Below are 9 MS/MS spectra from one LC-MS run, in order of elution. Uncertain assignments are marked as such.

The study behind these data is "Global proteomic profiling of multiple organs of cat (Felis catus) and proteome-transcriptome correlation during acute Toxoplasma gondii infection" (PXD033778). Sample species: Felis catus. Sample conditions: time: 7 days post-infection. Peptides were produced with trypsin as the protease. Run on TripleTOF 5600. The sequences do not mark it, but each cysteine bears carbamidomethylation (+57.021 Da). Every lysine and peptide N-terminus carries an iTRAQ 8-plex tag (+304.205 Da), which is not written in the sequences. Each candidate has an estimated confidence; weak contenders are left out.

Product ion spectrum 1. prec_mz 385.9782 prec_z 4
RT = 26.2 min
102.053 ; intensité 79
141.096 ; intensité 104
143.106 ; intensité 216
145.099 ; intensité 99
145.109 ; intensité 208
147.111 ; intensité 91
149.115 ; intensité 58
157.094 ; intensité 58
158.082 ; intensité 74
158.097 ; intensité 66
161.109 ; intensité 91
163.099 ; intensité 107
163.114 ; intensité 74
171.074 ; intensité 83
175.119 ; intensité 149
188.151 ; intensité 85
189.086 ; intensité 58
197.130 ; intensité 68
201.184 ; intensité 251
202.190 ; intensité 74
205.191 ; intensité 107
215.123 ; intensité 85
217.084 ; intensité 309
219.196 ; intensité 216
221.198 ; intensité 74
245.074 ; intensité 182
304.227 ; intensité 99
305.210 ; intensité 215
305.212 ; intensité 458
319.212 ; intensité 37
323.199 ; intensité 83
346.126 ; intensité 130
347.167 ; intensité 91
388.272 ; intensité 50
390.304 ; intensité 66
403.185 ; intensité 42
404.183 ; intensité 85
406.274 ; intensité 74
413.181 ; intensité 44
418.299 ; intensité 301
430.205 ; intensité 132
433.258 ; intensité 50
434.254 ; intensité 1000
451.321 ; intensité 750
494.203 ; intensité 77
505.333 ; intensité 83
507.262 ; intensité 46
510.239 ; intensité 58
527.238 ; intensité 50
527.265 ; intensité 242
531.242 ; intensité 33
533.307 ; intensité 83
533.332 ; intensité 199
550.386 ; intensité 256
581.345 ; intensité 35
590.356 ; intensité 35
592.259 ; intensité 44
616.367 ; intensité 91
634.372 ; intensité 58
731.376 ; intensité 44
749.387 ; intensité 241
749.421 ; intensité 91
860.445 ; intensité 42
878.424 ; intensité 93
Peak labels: 451.321: y1, 550.386: y2, 434.254: b1, 533.332: b2, 634.372: b3, 749.387: b4, 878.424: b5, 616.367: b3-H2O, 731.376: b4-H2O, 860.445: b5-H2O, 505.333: a2, 346.126: internal-TDE, 305.212: tag ion
Top candidate: EVTDEIVK
Assignment confidence: 0.99
Formula: C54[13C]14H117N15[15N]2O22
Intensity explained: 40%
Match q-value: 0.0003
Protein match: Tryptophan--tRNA ligase, cytoplasmic (WARS1, A0ABI7XNA1)
Organism: Felis catus
Order taken from the database: none

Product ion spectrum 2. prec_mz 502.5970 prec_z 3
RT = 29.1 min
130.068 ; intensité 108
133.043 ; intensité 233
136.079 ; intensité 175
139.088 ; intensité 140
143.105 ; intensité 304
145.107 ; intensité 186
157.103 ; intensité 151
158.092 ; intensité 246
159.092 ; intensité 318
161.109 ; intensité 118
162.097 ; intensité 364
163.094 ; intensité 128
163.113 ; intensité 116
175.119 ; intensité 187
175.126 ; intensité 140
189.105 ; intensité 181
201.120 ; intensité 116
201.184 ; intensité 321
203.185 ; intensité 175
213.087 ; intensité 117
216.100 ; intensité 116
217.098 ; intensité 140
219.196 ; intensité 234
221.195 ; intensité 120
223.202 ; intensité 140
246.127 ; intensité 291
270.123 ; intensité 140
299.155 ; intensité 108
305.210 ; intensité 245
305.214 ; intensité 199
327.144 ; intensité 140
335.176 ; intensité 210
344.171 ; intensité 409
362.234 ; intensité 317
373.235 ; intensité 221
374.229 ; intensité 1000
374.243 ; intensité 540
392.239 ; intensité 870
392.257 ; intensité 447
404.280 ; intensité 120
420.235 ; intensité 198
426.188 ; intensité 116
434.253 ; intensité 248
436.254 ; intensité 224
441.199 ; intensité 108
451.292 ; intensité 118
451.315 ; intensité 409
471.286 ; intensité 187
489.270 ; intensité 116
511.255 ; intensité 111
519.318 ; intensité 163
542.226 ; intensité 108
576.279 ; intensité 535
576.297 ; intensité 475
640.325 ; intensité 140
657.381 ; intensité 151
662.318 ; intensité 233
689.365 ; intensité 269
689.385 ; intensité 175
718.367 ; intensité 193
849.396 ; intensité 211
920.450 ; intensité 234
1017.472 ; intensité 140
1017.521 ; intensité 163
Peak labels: 175.119: y1, 576.297: y4, 689.365: y5, 849.396: y6, 920.450: y7, 1017.472: y8, 392.239: b1, 657.381: b4, 1017.521: b7, 158.092: y1-NH3, 344.171: y2-NH3, 471.286: b2-H2O, 133.043: imm(C(cam)), 159.092: imm(W), 305.210: tag ion
Top candidate: SPPACISQWR
Assignment confidence: 0.99
Formula: C59[13C]7H104N19[15N]O18S
Intensity explained: 29%
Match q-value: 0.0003
Protein match: Thymidylate kinase-like domain-containing protein (CMPK2, A0ABI7VR26)
Organism: Felis catus
Order taken from the database: Q8-W9

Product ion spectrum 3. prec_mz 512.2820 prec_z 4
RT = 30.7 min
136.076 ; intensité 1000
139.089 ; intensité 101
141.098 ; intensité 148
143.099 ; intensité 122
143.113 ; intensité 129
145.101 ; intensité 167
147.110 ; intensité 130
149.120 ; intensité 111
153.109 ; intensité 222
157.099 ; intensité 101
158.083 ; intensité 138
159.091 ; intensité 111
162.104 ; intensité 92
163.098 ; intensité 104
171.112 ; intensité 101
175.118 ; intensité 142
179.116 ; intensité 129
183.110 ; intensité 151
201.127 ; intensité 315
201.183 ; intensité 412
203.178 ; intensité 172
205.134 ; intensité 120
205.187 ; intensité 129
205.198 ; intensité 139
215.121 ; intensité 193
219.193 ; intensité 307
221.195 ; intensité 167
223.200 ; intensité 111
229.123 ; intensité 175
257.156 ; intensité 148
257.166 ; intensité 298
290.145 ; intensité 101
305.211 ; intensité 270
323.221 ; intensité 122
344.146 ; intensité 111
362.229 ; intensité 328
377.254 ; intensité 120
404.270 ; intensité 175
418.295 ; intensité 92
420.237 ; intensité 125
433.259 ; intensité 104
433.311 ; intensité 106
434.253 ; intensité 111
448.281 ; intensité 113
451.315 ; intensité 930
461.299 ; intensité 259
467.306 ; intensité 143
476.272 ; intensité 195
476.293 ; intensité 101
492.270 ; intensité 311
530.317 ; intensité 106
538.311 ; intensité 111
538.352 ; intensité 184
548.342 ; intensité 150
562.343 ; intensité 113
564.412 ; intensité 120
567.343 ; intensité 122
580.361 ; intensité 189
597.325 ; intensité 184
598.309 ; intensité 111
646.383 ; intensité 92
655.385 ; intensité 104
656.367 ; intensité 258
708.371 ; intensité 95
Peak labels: 451.315: y1, 564.412: y2, 362.229: b1, 461.299: b2, 548.342: b3, 708.371: b4, 530.317: b3-H2O, 433.311: a2, 305.211: tag ion
Top candidate: GVSCSEVTASSLIK
Assignment confidence: 0.90
Formula: C73[13C]14H152N22[15N]2O29S
Intensity explained: 20%
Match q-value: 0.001
Protein match: Class II aldolase/adducin N-terminal domain-containing protein (ADD2, A0ABI7XLT3)
Organism: Felis catus
Order taken from the database: S5-L12

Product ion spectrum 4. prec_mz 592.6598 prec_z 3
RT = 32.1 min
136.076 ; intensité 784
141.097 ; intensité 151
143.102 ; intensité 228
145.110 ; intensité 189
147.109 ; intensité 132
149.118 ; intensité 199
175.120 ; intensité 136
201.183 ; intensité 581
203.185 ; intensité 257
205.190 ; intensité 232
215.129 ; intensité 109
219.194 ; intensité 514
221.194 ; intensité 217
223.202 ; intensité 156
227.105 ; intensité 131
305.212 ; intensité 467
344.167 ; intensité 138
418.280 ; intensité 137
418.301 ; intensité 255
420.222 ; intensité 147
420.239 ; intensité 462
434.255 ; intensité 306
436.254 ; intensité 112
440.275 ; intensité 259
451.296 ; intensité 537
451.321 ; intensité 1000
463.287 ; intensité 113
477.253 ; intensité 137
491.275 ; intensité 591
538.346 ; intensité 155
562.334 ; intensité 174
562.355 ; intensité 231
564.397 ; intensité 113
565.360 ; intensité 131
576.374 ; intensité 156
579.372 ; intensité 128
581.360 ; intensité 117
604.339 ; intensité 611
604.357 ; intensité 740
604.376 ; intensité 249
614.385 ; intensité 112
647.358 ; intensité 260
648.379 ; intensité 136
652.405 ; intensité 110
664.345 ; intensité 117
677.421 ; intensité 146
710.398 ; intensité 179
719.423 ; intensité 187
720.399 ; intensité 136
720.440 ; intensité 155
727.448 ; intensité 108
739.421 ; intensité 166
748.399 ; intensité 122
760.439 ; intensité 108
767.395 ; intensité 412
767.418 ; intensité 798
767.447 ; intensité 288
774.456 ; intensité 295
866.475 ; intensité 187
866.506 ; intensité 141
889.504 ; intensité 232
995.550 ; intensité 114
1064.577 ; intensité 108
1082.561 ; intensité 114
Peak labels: 451.321: y1, 418.301: b1, 565.360: b2, 652.405: b3, 739.421: b4, 995.550: b7, 1082.561: b8, 1064.577: b8-H2O, 305.212: tag ion
Top candidate: LFSSGAQSENK
Assignment confidence: 0.90
Formula: C63[13C]14H126N20[15N]2O25
Intensity explained: 15%
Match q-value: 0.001
Protein match: LRAT domain-containing protein (LRAT, A0ABI7ZAC8)
Organism: Felis catus
Order taken from the database: G5-Q7, E9-N10

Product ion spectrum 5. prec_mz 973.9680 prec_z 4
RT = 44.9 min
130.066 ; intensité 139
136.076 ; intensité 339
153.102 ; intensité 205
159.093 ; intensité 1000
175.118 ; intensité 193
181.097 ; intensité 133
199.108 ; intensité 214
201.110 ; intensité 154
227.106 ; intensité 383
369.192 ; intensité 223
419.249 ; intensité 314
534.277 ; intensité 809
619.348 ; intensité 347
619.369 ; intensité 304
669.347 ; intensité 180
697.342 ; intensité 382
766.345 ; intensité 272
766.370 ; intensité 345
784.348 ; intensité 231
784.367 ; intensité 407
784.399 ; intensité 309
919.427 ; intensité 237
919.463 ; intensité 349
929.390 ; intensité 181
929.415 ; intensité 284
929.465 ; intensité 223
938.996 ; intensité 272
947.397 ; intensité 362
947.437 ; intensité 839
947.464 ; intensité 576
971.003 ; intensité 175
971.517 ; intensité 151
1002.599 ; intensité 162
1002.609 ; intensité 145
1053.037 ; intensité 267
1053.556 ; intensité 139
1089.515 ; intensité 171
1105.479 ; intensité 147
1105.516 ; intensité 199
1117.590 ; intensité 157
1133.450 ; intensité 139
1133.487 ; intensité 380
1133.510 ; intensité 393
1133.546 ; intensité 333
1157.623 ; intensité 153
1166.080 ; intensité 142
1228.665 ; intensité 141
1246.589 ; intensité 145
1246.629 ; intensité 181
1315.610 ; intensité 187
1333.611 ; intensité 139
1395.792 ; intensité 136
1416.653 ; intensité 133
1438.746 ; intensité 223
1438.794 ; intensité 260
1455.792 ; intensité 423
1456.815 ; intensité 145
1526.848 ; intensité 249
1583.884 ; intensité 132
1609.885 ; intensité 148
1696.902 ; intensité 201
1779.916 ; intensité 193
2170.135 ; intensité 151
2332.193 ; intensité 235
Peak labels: 175.118: y1, 619.348: y5, 1002.599: y8, 1117.590: y9, 1455.792: y13, 1526.848: y14, 419.249: b1, 534.277: b2, 697.342: b3, 784.367: b4, 947.437: b5, 1133.510: b6, 1246.589: b7, 1333.611: b8, 1157.623: y10-NH3, 1438.794: y13-NH3, 766.370: b4-H2O, 929.415: b5-H2O, 1315.610: b8-H2O, 1416.653: b9-H2O, 669.347: a3, 1105.516: a6, 136.076: imm(Y), 159.093: imm(W)
Top candidate: NDYSYWLSTPEPM(+15.99)PM(+15.99)SMAPIAGDNIRPFISR
Assignment confidence: 0.40
Other contenders: NDYSYWLSTPEPM(+15.99)PMSM(+15.99)APIAGDNIRPFISR (prob. 0.25); NDYSYWLSTPEPMPM(+15.99)SM(+15.99)APIAGDNIRPFISR (prob. 0.25)
Protein match: Collagen IV NC1 domain-containing protein (COL4A1, A0ABI7WFR4)
Organism: Felis catus

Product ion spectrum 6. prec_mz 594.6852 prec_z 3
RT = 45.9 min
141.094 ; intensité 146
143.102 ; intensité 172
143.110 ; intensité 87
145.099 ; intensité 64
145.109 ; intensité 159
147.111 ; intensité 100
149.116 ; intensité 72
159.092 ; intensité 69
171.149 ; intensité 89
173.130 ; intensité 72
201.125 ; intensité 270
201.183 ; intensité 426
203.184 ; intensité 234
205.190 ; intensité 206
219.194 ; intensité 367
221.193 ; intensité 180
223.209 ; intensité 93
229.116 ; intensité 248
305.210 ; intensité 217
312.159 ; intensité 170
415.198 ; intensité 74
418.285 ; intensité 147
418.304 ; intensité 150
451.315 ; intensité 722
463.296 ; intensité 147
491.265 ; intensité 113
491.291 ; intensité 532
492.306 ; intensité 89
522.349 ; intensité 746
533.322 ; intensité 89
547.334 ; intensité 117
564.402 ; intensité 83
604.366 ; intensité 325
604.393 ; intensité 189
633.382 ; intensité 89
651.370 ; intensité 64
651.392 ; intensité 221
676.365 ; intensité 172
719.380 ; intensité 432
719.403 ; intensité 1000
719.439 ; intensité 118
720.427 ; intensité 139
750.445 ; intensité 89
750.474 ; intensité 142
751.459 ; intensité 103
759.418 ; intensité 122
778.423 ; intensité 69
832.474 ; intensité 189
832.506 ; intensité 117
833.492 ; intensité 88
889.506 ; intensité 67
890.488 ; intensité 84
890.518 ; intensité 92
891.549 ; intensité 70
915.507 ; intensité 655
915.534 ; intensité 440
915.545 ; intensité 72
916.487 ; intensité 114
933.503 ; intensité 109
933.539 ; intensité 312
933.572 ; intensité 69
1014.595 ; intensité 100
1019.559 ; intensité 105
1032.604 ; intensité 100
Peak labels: 451.315: y1, 522.349: y2, 651.392: y3, 750.474: y4, 491.291: b1, 604.366: b2, 719.403: b3, 832.474: b4, 933.539: b5, 1032.604: b6, 633.382: y3-H2O, 832.506: y5-NH3, 933.572: y6-NH3, 915.534: b5-H2O, 1014.595: b6-H2O, 463.296: a1, 229.116: internal-LD, 159.092: imm(W), 305.210: tag ion
Top candidate: WLDLTVVEAK
Assignment confidence: 0.99
Formula: C69[13C]14H136N18[15N]2O22
Intensity explained: 46%
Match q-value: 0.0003
Protein match: CABIT domain-containing protein (THEMIS2, A0ABI7Z2N3)
Organism: Felis catus
Order taken from the database: none

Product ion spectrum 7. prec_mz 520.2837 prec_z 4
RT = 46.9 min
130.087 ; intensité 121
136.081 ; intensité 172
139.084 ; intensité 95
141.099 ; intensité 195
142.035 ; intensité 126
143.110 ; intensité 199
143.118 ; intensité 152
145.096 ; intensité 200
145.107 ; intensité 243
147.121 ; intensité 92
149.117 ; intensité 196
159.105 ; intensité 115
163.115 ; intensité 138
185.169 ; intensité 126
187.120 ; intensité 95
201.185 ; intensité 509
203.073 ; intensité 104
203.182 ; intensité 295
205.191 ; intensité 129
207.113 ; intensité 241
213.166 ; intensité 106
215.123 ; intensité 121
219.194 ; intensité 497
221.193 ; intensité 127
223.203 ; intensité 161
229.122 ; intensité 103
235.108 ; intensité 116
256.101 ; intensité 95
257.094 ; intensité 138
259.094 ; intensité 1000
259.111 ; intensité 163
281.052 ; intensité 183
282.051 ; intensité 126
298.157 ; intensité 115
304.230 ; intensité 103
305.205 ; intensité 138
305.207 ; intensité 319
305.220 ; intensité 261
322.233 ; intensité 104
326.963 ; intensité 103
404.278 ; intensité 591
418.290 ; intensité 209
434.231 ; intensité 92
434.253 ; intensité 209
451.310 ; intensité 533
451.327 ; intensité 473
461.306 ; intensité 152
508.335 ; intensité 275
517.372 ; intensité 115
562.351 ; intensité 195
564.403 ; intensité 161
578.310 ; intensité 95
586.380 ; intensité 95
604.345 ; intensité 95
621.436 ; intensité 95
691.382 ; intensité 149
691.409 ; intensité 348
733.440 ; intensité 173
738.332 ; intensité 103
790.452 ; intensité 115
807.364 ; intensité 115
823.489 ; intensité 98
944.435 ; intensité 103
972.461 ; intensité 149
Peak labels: 451.310: y1, 823.489: y4, 434.253: b1, 578.310: b3, 738.332: b4, 562.351: y2-NH3, 807.364: b5-H2O, 305.207: tag ion
Top candidate: ESGCSFVLALMQK
Assignment confidence: 0.90
Formula: C77[13C]14H152N22[15N]2O26S2
Intensity explained: 13%
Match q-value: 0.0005
Protein match: Calpain-1 catalytic subunit (IARS1, A0ABI7ZY33)
Organism: Felis catus
Order taken from the database: S2-G3, S5-A9, L10-Q12

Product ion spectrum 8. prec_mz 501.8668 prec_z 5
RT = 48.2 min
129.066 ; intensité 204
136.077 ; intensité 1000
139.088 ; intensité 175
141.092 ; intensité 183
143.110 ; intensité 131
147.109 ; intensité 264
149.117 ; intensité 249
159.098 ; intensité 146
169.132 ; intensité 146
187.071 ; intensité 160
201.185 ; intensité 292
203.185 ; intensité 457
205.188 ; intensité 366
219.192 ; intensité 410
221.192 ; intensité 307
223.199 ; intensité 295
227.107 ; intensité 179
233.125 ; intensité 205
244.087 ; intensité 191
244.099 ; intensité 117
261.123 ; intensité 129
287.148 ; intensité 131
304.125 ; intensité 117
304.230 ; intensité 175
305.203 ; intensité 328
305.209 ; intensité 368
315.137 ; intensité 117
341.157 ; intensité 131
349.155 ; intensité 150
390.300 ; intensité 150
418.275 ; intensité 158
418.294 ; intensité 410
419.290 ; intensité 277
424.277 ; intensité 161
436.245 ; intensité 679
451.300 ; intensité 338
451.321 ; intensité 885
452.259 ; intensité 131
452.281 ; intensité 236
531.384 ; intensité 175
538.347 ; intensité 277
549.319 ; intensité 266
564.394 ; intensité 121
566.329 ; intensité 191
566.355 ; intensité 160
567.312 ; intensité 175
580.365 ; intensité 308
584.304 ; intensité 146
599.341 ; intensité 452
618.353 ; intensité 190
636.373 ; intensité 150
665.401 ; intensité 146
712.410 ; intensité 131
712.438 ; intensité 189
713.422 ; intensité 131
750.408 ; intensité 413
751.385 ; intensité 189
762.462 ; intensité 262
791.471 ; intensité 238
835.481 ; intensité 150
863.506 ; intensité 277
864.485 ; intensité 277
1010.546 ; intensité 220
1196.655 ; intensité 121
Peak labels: 451.321: y1, 566.355: y2, 665.401: y3, 762.462: y4, 436.245: b1, 636.373: b3, 750.408: b4, 863.506: b5, 1010.546: b6, 549.319: y2-NH3, 618.353: b3-H2O, 136.077: imm(Y), 305.209: tag ion
Top candidate: MLSNLFANYAGADAPVDK
Assignment confidence: 0.99
Formula: C98[13C]14H177N27[15N]2O33S
Intensity explained: 32%
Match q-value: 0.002
Order taken from the database: L2-S3, A7-A14

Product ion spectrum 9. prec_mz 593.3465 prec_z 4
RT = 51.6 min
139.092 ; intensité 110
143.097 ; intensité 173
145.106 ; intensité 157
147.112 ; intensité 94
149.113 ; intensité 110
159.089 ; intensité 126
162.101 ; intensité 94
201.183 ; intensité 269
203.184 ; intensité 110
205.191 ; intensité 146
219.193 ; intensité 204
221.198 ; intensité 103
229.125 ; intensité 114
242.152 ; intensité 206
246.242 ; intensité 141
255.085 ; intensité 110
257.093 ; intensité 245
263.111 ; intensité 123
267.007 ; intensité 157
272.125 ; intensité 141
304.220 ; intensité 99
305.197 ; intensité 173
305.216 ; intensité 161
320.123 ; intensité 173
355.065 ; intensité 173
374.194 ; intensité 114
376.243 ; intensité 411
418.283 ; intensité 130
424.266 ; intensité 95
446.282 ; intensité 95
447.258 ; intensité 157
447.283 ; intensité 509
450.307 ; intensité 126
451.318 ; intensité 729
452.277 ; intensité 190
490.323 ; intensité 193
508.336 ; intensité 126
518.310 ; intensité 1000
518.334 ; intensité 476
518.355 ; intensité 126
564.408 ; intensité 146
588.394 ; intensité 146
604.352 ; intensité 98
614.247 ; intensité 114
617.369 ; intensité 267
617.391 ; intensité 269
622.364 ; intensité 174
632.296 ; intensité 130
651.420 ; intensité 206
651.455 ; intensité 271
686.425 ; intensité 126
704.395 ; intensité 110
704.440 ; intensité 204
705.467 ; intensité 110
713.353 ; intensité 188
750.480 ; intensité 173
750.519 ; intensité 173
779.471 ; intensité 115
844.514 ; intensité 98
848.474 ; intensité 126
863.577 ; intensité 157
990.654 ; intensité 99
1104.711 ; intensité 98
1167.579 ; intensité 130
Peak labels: 451.318: y1, 564.408: y2, 651.420: y3, 863.577: y5, 1104.711: y7, 376.243: b1, 447.283: b2, 518.310: b3, 617.391: b4, 848.474: b7, 1167.579: b10, 686.425: b5-H2O, 490.323: a3, 320.123: internal-GFD
Top candidate: AAAVSSGFDGVIQLVSLK
Assignment confidence: 0.99
Formula: C93[13C]14H180N26[15N]2O31
Intensity explained: 36%
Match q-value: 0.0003
Protein match: Agrin (AGRN, A0ABI7YBZ4)
Organism: Felis catus
Order taken from the database: S5-G7, F8-G10, I12-Q13, L14-V15